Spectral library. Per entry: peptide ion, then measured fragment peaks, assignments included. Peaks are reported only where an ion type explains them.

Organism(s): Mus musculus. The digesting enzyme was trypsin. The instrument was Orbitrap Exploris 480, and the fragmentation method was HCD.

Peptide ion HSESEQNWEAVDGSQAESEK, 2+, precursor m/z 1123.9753
110.071	31	imm(H)
225.098	39	b2
276.154	11	y2
354.143	15	b3
363.189	44	y3
492.232	17	y4
563.267	17	y5
570.217	27	b5
698.274	29	b6
812.327	27	b7
835.375	82	y8
950.404	66	y9
970.399	13	a8
998.397	42	b8
1049.478	35	y10
1114.987	50	precursor-H2O(2+)
1115.482	100	precursor-NH3(2+)
1120.519	43	y11
1127.440	49	b9
1198.472	34	b10
1249.553	39	y12
1297.552	45	b11
1412.578	37	b12
1435.631	18	y13
1549.671	15	y14
Confidence in the match: 99%

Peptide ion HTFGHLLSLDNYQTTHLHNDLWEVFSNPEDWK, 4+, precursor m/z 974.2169
110.071	25	imm(H)
120.081	16	imm(F)
136.076	9	imm(Y)
147.113	7	y1
159.092	38	imm(W)
239.114	23	b2
290.636	7	b5(2+)
316.128	8	int WE
333.192	27	y2
347.177	13	b6(2+)
403.722	7	b7(2+)
438.230	9	b8-H2O(2+)
447.236	9	b8(2+)
448.220	9	y3
561.291	13	b10(2+)
580.263	11	b5
618.314	17	b11(2+)
674.315	60	y5
693.349	9	b6
699.846	9	b12(2+)
782.377	54	b20(3+)
788.358	28	y6
806.434	9	b7
814.400	18	b14(2+)
820.075	38	b21(3+)
875.390	67	y7
882.096	19	b22(3+)
925.111	87	b23(3+)
958.134	21	b24(3+)
969.962	8	precursor-NH3(4+)
970.211	9	precursor-NH3(4+) M+1
989.998	6	b17(2+)
1022.460	100	y8
1058.530	9	b18(2+)
1121.534	60	y9
1173.060	17	b20(2+)
1184.556	9	y19(2+)
1229.600	39	b21(2+)
1232.571	7	y10-H2O
1250.571	43	y10
1378.655	8	b23-NH3(2+)
1387.159	21	b23(2+)
1436.664	30	y11
1544.707	8	y25(2+)
Confidence in the match: 99%

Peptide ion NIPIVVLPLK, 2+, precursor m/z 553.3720
129.102	15	y1-H2O
147.113	8	y1
200.140	100	a2
228.135	12	b2
310.213	12	int PIV
357.249	28	y3
409.281	16	int PIVV
439.809	50	y8(2+)
470.335	12	y4
522.367	12	int PIVVL
569.404	9	y5
668.474	45	y6
781.556	12	y7
878.609	75	y8
Confidence in the match: 99%